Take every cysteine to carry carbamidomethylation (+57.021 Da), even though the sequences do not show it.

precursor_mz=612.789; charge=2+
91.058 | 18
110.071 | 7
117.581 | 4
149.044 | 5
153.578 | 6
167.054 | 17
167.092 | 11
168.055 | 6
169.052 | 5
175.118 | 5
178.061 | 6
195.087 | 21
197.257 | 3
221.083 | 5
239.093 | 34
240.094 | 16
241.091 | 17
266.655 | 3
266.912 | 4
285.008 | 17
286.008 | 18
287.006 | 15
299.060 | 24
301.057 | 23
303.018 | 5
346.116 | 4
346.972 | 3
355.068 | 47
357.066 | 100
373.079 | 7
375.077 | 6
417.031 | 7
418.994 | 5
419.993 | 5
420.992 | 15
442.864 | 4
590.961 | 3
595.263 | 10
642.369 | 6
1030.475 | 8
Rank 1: GHGESDAPLWR
Confidence: 90%
Chemical formula: C53H77N17O17
Calculated monoisotopic mass: 1223.5683 Da
Bond coverage: 3 of 10
Source protein: Putative 3-oxoadipate enol-lactonase (NITMOv2_4059, A0A0K2GHL3)
Position in protein: 54-64
Observed mass: 1223.563 Da
Order not shown by the fragments: G1-H2, G3-D6, A7-W10
Fragment matches:
110.071,imm(H)
167.092,a2
175.118,y1
195.087,b2
642.369,y5
1030.475,y9

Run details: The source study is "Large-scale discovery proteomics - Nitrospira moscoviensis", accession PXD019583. Species of origin: Nitrospira moscoviensis. Sample details: run type: fraction series; strain: M-1; genome: NZ_CP011801.1; material: cells; medium: NOB mineral salts medium with nitrite; setting: membrane bioreactor, steady state; extract: soluble protein fraction, high pH reversed-phase fractionated; fraction: high pH fraction 8. Proteolysis was carried out with trypsin. Spectra were acquired on Q Exactive.